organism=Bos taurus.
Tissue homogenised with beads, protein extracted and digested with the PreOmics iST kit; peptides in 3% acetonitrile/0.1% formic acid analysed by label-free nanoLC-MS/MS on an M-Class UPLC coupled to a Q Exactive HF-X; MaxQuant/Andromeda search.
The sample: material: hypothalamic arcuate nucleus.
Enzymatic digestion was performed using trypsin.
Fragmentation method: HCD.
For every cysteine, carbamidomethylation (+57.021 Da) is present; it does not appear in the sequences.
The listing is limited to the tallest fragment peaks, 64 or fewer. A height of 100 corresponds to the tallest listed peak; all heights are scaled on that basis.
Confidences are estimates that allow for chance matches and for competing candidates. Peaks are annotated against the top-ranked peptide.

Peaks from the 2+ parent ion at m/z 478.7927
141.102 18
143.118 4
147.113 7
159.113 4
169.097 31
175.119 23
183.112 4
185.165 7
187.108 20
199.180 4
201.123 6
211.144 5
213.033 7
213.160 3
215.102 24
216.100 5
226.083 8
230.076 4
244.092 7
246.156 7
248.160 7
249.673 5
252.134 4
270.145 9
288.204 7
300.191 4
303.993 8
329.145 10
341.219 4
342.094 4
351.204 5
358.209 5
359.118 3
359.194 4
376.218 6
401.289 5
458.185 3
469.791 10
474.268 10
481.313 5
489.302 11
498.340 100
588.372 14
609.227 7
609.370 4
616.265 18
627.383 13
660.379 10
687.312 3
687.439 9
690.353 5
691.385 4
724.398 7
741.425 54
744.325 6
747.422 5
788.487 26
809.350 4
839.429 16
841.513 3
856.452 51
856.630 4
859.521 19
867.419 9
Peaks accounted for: y1 +K (147.11), y2 +T (248.16), y3 +Q (376.22), y4 +L (489.30), y5 +V (588.37), y6 +V (687.44), y7 +T (788.49), y8 +A (859.52), b2 +PA (169.10), b3 +T (270.15), y3-18 (358.21), y3-17 (359.19), y8-18 (841.51), b3-18 (252.13), b4-18 (351.20), a2 (141.10), prec-18^2 (469.79), int TVV (300.19), int VLQ (341.22)
ID: PATVVLQTK
Reliability: high
Modifications: none
Calculated mass: 955.5702 Da
Mass error: +0.6 ppm
Protein: Neutral alpha-glucosidase AB (GANAB, F1N6Y1)
Precursor neutral mass: 955.571 Da